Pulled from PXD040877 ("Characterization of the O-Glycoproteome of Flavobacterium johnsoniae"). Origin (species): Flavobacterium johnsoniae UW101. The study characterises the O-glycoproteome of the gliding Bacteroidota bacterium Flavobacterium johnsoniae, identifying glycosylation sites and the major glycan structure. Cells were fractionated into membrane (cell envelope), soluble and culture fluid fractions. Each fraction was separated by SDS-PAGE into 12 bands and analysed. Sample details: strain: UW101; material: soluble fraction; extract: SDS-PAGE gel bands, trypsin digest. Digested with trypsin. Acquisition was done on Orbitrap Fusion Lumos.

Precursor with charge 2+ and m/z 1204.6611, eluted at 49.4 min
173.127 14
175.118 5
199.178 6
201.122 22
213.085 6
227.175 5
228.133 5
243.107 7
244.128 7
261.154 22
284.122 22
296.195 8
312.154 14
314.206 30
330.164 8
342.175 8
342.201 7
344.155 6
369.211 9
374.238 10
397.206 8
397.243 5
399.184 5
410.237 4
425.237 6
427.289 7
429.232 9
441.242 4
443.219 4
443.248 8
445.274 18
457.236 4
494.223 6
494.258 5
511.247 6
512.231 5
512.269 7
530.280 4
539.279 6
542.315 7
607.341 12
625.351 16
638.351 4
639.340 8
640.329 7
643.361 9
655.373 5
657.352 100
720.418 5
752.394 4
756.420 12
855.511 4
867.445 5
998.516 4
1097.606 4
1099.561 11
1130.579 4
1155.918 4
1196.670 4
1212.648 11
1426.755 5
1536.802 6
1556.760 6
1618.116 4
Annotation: 173.127 [a2], 199.178 [internal-IL-CO], 201.122 [b2], 213.085 [internal-PD], 227.175 [internal-IL], 228.133 [internal-VQ], 243.107 [internal-QN], 244.128 [y2-NH3], 261.154 [y2], 284.122 [internal-PDA], 296.195 [b3-H2O], 312.154 [internal-VPD], 314.206 [b3], 330.164 [internal-IDT], 342.175 [internal-VQN], 342.201 [internal-LID], 344.155 [internal-TNQ], 374.238 [y3], 397.206 [internal-PDAL], 427.289 [b4], 429.232 [internal-DTLV], 441.242 [internal-VQNV], 443.219 [internal-TNQV], 443.248 [internal-LIDT], 445.274 [y4], 457.236 [internal-ITNQ], 511.247 [internal-PDALN], 542.315 [b5], 625.351 [b6-H2O], 639.340 [y6-H2O], 640.329 [y6-NH3], 643.361 [b6], 657.352 [y6], 756.420 [y7], 855.511 [b8], 867.445 [y8-NH3], 998.516 [y9], 1097.606 [b10], 1099.561 [y10], 1196.670 [b11], 1212.648 [y11], 1536.802 [y14-NH3]
First choice: SILIDTLVQNVITNQVPDALNK
Assignment confidence: confident
Molecular formula: C106H182N28O35; Calculated monoisotopic mass: 2407.3322 Da; Matched intensity: 80%; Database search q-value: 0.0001; Source protein: ATPase AAA-2 domain protein (Fjoh_3281, A5FES3); Neutral mass: 2407.308 Da; Order not fixed by the main ion series: S1-I2, L7-V8, Q9-N10, N14-Q15, P17-D18, N21-K22